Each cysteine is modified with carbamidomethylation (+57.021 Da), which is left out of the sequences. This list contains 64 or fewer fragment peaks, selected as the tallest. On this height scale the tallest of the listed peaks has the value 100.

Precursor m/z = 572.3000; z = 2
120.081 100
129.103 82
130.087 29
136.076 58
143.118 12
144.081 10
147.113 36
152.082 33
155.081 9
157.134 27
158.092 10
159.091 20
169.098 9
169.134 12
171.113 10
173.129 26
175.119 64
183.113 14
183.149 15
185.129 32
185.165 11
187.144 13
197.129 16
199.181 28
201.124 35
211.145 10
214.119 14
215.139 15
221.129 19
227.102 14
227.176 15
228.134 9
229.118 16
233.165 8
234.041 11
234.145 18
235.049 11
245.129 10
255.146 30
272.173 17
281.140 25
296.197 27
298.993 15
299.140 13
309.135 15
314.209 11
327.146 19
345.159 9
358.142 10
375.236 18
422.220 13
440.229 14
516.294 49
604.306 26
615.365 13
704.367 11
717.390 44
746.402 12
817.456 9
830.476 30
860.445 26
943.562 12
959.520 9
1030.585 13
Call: (+42.01)-HFLPEMLSK (confidence 65%)
Measured neutral mass: 1142.585 Da
Ion assignments: F immonium 120.08, y1-H2O 129.10, y1-NH3 130.09, y1 147.11, a1 152.08, y2 234.15, b2-H2O 309.14, b2 327.15, int PEM 358.14, b3-H2O 422.22, b3 440.23, y6 704.37, y7 817.46

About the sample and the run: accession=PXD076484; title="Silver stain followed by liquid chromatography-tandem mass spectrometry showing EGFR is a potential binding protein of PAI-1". Taxon: Homo sapiens. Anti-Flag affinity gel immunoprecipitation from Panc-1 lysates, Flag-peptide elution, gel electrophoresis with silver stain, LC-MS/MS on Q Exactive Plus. Experimental condition: strain: Panc-1; material: pancreatic ductal adenocarcinoma cells; treatment: pull-down with bait Flag-PAI-1; extract: anti-Flag immunoprecipitate. The protein sample was treated with trypsin for digestion. Which instrument and fragmentation? Q Exactive Plus and HCD.